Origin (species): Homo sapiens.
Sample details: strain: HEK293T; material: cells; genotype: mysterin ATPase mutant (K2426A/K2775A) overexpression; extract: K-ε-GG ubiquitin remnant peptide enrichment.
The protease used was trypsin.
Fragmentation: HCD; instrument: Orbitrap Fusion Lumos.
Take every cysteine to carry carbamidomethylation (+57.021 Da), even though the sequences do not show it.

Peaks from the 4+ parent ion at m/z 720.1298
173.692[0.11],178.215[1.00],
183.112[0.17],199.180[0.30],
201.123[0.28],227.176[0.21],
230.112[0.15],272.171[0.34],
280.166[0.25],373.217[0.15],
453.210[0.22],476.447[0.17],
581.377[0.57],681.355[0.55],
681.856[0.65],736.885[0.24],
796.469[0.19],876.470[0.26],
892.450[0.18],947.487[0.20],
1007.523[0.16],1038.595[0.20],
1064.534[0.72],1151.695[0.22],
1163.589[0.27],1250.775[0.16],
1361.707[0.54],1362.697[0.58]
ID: LLDFGSLSNLQVTQPTVGMNFK[GG]TPR, strong, 90%
Modified residues: a diglycine remnant of ubiquitin on K22; Monoisotopic mass: 2876.4855 Da; Precursor mass error: +1.6 ppm; Intensity explained: 55%; Backbone bonds with an ion: 9 of 24; Protein: Small ribosomal subunit protein eS17 (RPS17, P08708); Protein positions: 108-132; Neutral mass: 2876.490 Da; Residues the ladder does not order: D3-N9, L10-Q14, P15-T16, N20-K22, P24-R25
Ion assignments:
ion	m/z
internal SL-H2O	183.112
a2	199.180
internal SL	201.123
b2	227.176
internal TQ	230.112
y2	272.171
y3	373.217
y11++	681.355
y11++ isotope	681.856
y6	876.470
b9	947.487
y7	1007.523
y8	1064.534
y9	1163.589
y11	1361.707